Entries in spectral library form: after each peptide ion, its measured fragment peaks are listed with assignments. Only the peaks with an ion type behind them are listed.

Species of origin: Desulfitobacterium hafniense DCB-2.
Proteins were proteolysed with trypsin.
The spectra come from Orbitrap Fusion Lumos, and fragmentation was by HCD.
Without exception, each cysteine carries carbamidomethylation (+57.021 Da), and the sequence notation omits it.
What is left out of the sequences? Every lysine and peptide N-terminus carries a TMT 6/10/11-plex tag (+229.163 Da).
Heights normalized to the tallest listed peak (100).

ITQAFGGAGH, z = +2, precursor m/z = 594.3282
110.072	55	Imm-H
120.082	15	Imm-F
156.078	100	y1
195.089	16	y2-H2O
205.099	2	internal FG
213.100	50	y2
230.116	4	internal TQ
230.172	31	intact tag
262.121	2	internal FGG
284.138	8	y3
301.153	3	internal TQA
315.263	15	a1
341.160	7	y4
343.258	20	b1
398.182	10	y5
416.312	2	a2
426.296	3	b2-H2O
444.306	15	b2
544.371	8	a3
545.252	5	y6
554.355	5	b3-H2O
572.366	39	b3
585.322	2	parent-H2O^2+
615.408	10	a4
616.289	3	y7
626.378	1	b4-NH3
643.404	53	b4
762.478	9	a5
790.473	20	b5
819.500	1	a6
845.397	3	y9
847.495	17	b6
876.522	4	a7
887.494	1	b7-NH3
904.517	41	b7
947.559	14	a8
975.554	23	b8
1004.582	2	a9
1032.575	20	b9
Chance of being right: 99%

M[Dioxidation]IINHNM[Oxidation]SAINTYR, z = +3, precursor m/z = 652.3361
110.072	100	Imm-H
136.077	19	Imm-Y
158.094	10	y1-NH3
175.121	33	y1
230.172	69	intact tag
321.159	9	y2-NH3
338.185	7	y2
393.205	6	b1
506.290	8	b2
536.251	17	y4-NH3
553.279	29	y4
666.363	17	y5
733.419	15	b4
737.401	32	y6
824.434	54	y7
907.471	49	y8-CH4SO
971.467	9	y8
1021.516	47	y9-CH4SO
1085.511	10	y9
1272.615	17	b9-NH3
Chance of being right: 90%

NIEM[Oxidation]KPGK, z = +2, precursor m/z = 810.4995
230.172	26	intact tag
316.221	4	a1
344.217	14	b1
376.280	6	y1
429.306	10	a2
457.301	6	b2
530.355	28	y3
558.352	4	a3
586.346	11	b3
669.379	3	b4-CH4SO
733.385	2	b4
778.500	100	parent-CH4SO^2+
801.496	3	parent-H2O^2+
887.614	5	y4
970.653	9	y5-CH4SO
1026.644	17	b5-CH4SO
1099.697	6	y6-CH4SO
1212.780	4	y7-CH4SO
Chance of being right: 99%

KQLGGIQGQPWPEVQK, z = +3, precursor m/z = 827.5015
101.072	4	Imm-Q
159.093	10	Imm-W
186.089	4	internal QG
199.110	9	internal PE-CO
227.105	17	internal PE
230.172	31	intact tag
256.147	23	internal PW-CO
284.142	13	internal PW
314.149	3	internal QGQ
326.174	8	internal PEV
358.251	7	b2^2+
376.280	24	y1
414.794	5	b3^2+
415.257	7	y5^2+
443.304	5	b4^2+
454.234	2	internal PEVQ
471.815	24	b5^2+
487.313	6	y2-NH3
504.340	31	y2
528.358	17	b6^2+
559.439	4	a1
587.434	12	b1
592.388	32	b7^2+
603.409	28	y3
620.899	23	b8^2+
676.417	3	b9-NH3^2+
684.929	30	b9^2+
687.499	4	a2
714.442	3	y4-H2O
715.494	11	b2
732.452	11	y4
800.584	4	a3
811.495	3	y5-H2O
829.506	100	y5
885.600	6	b4
914.625	2	a5
942.622	24	b5
1015.587	9	y6
1027.713	15	a6
1055.708	13	b6
1112.640	15	y7
1155.774	4	a7
1183.766	10	b7
1240.790	10	b8
1340.853	7	a9
1368.847	11	b9
Chance of being right: 99%